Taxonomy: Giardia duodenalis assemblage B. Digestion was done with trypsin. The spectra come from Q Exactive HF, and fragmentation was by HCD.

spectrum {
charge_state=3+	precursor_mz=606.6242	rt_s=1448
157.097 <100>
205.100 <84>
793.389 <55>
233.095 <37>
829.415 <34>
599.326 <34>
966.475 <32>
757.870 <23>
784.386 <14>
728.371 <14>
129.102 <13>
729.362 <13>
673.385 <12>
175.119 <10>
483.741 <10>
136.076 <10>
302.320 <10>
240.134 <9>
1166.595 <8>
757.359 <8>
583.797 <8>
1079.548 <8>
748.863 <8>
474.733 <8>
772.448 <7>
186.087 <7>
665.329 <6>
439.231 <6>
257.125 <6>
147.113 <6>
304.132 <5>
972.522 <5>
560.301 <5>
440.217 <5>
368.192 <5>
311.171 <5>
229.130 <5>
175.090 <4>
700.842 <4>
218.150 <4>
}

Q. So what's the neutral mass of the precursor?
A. 1816.851 Da, which is the difference m/z − 1.00728 multiplied by 3.

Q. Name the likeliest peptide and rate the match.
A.
1. TMAGGAYSLHTEPANAAR [99%]

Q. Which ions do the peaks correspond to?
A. 205.100 a2 | 793.389 y16++ | 233.095 b2 | 829.415 y8 | 599.326 y6 | 966.475 y9 | 757.870 y15++ | 784.386 y16-H2O++ | 728.371 y7 | 729.362 y14++ | 175.119 y1 | 483.741 y9++ | 136.076 imm(Y) | 1166.595 y11 | 583.797 y11++ | 1079.548 y10 | 748.863 y15-H2O++ | 474.733 y9-H2O++ | 186.087 internal AN | 665.329 y12++ | 439.231 internal SLHT | 257.125 internal ANA | 304.132 b3 | 229.130 y2-NH3 | 700.842 y13++

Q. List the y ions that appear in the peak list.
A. y1, y6, y7, y8, y9, y10, y11, y12, y13, y14, y15 and y16.

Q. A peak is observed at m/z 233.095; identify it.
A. Peak at m/z 233.095, assigned b2: the first 2 residues (TM), charge 1+.